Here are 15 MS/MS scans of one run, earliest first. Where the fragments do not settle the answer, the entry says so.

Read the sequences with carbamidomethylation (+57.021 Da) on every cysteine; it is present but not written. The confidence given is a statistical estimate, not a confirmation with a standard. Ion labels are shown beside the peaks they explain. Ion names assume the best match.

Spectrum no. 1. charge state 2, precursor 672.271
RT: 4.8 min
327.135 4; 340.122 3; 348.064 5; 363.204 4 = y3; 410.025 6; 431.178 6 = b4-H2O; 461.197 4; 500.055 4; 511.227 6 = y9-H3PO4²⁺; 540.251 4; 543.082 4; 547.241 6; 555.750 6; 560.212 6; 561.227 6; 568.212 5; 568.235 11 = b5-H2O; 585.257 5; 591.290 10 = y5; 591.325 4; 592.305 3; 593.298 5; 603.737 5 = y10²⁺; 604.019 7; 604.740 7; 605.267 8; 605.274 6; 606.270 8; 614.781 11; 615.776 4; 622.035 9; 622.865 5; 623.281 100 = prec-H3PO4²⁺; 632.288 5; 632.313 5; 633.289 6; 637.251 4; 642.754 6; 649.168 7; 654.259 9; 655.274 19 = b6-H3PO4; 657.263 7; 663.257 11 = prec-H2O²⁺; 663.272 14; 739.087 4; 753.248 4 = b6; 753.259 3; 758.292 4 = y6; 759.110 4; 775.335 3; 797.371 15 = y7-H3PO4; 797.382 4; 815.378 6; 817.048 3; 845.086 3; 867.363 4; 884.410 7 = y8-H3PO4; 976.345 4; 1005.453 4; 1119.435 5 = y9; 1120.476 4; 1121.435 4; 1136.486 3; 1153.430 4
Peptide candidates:
- HSHSHS[Phospho]PMSTR (medium, 80%)
- HSHS[Phospho]HSPMSTR (very low, 20%)
Too few site-determining ions to place the modification firmly.

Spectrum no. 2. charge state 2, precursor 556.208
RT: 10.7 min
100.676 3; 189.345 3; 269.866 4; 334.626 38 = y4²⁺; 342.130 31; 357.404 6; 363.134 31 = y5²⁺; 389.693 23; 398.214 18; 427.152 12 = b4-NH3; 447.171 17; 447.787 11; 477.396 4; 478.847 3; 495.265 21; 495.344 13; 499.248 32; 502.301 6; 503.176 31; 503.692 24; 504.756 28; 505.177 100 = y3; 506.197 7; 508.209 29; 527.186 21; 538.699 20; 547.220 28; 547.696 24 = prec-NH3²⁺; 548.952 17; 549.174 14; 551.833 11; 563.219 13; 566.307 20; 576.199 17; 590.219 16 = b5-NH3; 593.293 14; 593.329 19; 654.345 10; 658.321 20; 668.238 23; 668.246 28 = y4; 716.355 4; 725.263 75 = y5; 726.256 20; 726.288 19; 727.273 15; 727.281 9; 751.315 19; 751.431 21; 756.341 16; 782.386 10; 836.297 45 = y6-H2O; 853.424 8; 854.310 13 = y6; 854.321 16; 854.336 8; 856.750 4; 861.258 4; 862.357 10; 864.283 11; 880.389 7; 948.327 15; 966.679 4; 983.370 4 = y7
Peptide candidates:
- QEEGYY[Phospho]SR (fairly high, 95%)
Bond coverage: 5 of 7
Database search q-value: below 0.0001

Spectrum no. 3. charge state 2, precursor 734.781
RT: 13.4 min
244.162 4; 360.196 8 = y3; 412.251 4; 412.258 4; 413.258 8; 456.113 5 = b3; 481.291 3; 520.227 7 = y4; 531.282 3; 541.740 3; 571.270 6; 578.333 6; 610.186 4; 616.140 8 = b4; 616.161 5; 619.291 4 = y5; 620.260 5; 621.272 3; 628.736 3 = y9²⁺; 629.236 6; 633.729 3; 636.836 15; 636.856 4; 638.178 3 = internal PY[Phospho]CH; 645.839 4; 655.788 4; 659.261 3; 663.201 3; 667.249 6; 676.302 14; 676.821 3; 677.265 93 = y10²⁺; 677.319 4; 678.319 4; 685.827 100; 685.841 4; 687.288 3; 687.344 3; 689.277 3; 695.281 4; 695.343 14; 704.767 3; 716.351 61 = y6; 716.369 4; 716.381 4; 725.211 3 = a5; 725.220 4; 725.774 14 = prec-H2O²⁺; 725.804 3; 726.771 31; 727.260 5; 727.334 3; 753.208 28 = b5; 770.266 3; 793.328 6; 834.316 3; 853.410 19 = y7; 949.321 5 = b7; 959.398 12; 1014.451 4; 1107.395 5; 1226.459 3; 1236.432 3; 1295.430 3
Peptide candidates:
- DPY[Phospho]CHPVCANR (high, 99%)
Bond coverage: 8 of 10
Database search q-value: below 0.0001

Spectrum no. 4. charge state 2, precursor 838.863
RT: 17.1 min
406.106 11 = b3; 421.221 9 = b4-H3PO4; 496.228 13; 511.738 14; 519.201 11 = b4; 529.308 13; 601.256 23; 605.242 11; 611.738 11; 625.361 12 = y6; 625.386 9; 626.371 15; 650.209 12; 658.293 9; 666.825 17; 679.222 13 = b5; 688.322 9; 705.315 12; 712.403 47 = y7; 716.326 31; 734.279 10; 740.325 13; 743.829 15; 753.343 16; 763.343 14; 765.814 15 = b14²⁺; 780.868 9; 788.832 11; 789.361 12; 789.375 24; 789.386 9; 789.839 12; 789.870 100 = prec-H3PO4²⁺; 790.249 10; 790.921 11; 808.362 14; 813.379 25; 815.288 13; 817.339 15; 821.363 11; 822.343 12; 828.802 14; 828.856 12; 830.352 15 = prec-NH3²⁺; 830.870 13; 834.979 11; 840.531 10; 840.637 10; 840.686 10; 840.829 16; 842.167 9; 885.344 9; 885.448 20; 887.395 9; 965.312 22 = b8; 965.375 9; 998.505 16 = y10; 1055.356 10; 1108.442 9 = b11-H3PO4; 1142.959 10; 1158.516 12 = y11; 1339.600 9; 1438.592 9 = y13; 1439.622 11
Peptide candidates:
- THS[Phospho]LCNGDSPGPVQK (medium, 75%)
- T[Phospho]HSLCNGDSPGPVQK (very low, 20%)
Too few site-determining ions to place the modification firmly.

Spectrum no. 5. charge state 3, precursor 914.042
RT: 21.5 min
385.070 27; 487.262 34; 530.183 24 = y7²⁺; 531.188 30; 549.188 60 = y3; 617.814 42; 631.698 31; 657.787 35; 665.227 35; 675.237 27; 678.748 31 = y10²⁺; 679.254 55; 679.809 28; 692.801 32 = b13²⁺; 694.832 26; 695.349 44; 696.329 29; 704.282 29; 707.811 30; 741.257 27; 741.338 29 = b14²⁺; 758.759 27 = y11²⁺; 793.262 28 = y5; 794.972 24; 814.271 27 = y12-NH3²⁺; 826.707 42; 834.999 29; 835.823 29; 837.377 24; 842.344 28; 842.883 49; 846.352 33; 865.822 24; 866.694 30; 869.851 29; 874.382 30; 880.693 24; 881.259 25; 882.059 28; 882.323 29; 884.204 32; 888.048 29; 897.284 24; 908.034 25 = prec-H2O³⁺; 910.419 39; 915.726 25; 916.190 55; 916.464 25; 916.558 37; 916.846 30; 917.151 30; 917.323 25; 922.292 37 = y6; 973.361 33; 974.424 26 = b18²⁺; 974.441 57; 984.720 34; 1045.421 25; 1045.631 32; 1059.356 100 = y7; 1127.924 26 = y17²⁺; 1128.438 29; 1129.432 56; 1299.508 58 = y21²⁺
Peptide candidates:
- AAASGQPRPEMQCPAEHEEDMY[Phospho]R (fairly high, 90%)
Bond coverage: 9 of 22
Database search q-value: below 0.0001

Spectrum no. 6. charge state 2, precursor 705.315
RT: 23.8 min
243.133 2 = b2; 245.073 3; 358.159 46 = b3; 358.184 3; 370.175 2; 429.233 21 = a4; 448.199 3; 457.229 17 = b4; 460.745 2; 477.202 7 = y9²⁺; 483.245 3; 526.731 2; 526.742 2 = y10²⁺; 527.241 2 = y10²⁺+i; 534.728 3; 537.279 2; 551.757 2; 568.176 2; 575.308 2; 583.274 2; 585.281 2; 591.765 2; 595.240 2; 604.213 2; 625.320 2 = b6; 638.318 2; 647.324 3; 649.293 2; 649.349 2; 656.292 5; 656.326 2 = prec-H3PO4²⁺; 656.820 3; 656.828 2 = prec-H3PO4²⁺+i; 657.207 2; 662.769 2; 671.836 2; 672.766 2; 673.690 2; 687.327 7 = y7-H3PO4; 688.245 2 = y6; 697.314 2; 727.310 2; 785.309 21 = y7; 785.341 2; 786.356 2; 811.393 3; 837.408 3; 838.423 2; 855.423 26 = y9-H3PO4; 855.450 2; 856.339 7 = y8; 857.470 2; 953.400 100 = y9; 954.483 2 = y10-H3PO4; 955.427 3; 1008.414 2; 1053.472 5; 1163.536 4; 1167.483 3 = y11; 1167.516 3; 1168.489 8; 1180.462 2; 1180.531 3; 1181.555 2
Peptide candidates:
- IEDVPAPSTS[Phospho]ADK (low, 45%)
- IEDVPAPS[Phospho]TSADK (very low, 35%)
- IEDVPAPST[Phospho]SADK (very low, 15%)
Too few site-determining ions to place the modification firmly.

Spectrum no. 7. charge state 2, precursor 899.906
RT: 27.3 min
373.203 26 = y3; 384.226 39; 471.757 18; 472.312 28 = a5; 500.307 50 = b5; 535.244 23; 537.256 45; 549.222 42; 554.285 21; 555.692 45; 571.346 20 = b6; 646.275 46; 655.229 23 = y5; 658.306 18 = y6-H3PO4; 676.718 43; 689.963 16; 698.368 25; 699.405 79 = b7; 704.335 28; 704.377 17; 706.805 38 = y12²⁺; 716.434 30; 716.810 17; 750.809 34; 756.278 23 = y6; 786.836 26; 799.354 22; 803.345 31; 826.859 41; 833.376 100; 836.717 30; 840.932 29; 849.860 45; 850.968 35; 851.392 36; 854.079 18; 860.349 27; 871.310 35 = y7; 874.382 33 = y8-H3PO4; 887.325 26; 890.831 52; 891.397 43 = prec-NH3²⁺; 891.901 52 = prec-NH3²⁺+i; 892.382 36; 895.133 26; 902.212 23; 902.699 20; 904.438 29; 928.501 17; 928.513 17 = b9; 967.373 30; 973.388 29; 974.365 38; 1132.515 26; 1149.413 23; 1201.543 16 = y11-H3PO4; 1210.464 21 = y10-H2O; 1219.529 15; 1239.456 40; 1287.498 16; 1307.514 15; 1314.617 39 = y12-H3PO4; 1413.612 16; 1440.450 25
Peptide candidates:
- SSVLIAQQTDTS[Phospho]DPEK (medium, 80%)
- SSVLIAQQTDT[Phospho]SDPEK (very low, 15%)
Too few site-determining ions to place the modification firmly.

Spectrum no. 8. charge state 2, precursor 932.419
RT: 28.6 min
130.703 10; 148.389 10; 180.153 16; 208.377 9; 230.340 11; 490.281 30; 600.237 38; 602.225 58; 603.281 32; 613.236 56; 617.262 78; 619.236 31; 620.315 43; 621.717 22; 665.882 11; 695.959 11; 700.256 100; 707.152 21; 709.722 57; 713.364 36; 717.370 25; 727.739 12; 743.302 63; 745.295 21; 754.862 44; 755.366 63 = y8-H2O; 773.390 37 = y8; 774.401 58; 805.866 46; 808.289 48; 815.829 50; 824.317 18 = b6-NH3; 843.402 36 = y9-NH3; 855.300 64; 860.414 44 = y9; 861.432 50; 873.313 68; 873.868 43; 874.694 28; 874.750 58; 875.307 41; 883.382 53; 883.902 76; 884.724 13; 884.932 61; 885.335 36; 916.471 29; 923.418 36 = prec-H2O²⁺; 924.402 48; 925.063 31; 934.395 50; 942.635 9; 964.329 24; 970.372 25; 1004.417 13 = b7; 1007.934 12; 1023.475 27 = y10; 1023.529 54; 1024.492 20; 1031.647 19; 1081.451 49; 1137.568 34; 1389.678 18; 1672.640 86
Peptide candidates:
- Y[Phospho]LNEQLYSGPSSAAQR (low, 55%)

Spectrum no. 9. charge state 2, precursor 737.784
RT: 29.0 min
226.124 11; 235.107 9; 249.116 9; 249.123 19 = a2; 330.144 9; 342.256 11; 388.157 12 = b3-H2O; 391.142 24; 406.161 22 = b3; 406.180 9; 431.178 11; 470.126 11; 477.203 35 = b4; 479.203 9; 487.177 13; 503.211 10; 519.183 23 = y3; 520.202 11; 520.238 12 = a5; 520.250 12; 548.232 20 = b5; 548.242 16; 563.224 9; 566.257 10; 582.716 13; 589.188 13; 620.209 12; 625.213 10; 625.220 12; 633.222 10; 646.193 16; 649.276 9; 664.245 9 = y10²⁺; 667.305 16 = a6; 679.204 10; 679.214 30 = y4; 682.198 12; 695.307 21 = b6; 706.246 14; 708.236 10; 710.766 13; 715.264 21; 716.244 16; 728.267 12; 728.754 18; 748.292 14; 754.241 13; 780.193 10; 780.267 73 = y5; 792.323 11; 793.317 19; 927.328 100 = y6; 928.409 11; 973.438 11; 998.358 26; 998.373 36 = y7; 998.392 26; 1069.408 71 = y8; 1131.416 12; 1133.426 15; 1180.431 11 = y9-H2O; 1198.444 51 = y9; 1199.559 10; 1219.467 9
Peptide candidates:
- FEEAAFTCEY[Phospho]K (high, 99%)
Bond coverage: 8 of 10
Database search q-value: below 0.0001

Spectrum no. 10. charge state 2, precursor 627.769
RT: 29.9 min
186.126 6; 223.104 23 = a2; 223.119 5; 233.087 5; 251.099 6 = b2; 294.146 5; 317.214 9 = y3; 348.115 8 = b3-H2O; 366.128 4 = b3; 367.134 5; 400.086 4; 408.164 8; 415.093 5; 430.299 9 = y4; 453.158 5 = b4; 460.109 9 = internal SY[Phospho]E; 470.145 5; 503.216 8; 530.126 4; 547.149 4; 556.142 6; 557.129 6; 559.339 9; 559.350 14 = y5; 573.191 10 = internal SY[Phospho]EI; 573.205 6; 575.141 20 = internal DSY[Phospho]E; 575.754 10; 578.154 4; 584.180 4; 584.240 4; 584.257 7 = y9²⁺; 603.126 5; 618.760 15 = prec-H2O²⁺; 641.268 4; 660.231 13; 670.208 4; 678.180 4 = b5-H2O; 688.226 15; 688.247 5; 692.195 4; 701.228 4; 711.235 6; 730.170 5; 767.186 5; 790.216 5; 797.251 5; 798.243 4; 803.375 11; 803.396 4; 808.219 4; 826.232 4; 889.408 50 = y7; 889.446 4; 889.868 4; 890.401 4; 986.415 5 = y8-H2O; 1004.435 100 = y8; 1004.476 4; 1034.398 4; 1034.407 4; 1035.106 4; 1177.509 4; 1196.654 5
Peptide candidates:
- SYDSY[Phospho]EILGK (high, 99%)
Bond coverage: 7 of 9
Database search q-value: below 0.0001

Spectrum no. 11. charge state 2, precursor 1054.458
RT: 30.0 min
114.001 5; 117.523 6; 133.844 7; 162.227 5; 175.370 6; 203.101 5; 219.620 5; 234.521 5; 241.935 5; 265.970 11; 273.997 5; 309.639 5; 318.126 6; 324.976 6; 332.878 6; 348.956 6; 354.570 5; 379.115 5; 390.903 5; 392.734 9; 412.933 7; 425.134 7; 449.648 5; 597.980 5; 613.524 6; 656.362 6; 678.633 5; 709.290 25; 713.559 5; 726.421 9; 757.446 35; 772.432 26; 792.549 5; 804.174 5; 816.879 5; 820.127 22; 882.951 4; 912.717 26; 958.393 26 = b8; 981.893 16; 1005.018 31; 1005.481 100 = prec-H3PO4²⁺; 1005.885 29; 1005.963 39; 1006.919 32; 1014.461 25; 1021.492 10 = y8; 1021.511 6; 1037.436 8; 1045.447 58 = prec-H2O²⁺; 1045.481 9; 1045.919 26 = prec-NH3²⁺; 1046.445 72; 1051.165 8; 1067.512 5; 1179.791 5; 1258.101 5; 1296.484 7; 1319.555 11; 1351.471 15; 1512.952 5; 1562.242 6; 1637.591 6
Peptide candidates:
- EEEPTGWEEPSPES[Phospho]IRR (low, 45%)
- EEEPTGWEEPS[Phospho]PESIRR (very low, 15%)
Too few site-determining ions to place the modification firmly.

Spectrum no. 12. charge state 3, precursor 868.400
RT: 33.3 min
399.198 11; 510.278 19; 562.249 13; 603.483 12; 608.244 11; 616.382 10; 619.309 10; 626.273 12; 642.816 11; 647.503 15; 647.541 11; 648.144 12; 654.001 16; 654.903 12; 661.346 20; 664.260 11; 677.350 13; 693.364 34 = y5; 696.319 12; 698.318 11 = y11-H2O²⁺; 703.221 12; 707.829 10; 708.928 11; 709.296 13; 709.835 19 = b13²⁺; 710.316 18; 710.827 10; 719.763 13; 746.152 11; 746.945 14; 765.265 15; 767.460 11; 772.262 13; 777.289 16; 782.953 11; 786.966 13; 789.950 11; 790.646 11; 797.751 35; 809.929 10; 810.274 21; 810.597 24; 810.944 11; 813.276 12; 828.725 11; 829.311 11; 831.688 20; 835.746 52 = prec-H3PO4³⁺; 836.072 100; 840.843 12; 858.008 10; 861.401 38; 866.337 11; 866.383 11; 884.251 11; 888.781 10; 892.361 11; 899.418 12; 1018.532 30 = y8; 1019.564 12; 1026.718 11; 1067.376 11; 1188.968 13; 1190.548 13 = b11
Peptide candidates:
- AVKPEPTNS[Phospho]SVEVS[Phospho]PDIYQQVR (very low, 25%)
- AVKPEPTNSS[Phospho]VEVS[Phospho]PDIYQQVR (very low, 15%)
- AVKPEPT[Phospho]NSSVEVS[Phospho]PDIYQQVR (very low, 15%)
Too few site-determining ions to place the modification firmly.

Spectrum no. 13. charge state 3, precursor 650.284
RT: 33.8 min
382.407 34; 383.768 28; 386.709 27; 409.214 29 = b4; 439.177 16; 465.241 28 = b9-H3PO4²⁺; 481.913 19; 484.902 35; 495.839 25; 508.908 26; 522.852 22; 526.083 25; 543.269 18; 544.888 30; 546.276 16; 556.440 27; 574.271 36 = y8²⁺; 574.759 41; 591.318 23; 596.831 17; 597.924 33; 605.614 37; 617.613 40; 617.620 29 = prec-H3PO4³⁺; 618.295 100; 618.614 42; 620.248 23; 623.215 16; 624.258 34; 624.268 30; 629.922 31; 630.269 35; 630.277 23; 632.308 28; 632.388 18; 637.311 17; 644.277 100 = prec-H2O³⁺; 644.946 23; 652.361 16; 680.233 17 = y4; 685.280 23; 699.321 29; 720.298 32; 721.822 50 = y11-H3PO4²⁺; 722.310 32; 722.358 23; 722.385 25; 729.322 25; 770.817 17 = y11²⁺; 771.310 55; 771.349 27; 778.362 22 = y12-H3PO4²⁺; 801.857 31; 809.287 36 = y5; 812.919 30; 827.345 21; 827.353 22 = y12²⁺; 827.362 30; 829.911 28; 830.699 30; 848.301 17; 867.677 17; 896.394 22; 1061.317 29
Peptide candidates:
- GTHLPES[Phospho]PKLEDFY[Phospho]R (fairly high, 90%)
Bond coverage: 5 of 14
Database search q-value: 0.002

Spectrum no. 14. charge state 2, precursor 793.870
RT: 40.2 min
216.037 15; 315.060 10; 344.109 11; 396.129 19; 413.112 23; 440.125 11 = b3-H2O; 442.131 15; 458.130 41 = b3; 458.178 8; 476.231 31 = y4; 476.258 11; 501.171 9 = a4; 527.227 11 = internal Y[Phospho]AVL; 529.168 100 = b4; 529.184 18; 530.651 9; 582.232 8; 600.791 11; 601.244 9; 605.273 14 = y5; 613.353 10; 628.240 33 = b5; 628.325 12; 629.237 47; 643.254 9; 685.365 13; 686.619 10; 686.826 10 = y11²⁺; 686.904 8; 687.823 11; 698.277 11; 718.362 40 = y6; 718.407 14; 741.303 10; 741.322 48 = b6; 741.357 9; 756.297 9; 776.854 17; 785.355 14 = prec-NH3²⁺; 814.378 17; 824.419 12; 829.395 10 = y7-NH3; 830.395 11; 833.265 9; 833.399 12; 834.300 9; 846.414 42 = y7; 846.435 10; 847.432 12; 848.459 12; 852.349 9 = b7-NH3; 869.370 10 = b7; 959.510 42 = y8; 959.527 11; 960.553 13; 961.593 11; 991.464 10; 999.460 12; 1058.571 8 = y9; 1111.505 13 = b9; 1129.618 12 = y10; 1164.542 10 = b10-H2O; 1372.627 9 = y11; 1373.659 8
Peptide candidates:
- DVY[Phospho]AVLQLEAEEK (high, 99%)
Bond coverage: 8 of 12
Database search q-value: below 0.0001

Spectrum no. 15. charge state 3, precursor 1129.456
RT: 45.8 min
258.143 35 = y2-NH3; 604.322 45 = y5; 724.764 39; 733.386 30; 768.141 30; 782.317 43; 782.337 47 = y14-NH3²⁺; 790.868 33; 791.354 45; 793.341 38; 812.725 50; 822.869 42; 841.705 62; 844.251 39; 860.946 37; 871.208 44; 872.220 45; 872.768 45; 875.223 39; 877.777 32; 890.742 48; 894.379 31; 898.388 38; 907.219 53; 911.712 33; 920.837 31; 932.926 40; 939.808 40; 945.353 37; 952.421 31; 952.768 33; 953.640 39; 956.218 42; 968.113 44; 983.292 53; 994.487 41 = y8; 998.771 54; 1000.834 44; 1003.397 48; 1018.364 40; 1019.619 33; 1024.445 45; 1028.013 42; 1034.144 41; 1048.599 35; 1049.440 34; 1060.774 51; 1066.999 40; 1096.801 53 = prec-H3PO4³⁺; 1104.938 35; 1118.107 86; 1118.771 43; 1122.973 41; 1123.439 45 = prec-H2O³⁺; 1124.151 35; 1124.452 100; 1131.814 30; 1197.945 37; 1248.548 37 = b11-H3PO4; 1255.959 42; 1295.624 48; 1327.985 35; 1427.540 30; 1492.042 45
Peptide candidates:
- LPPT[Phospho]FFCGVCSDTDEDNGNGEDFQSELQK (very low, 35%)
- LPPTFFCGVCS[Phospho]DTDEDNGNGEDFQSELQK (very low, 20%)
- LPPTFFCGVCSDT[Phospho]DEDNGNGEDFQSELQK (very low, 5%)
Too few site-determining ions to place the modification firmly.

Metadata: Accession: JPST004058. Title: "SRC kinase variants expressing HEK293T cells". Species sampled: Homo sapiens. HEK293T cells expressing GFP-fused SRC kinase domain variants were compared with GFP-only control cells. Phosphopeptides were enriched and analysed by phosphoproteomics to study the effects of the variants. Sample details: strain: HEK293T; material: cell lysate; extract: TiO2 phosphopeptide enrichment. The peptides come from proteins digested with trypsin.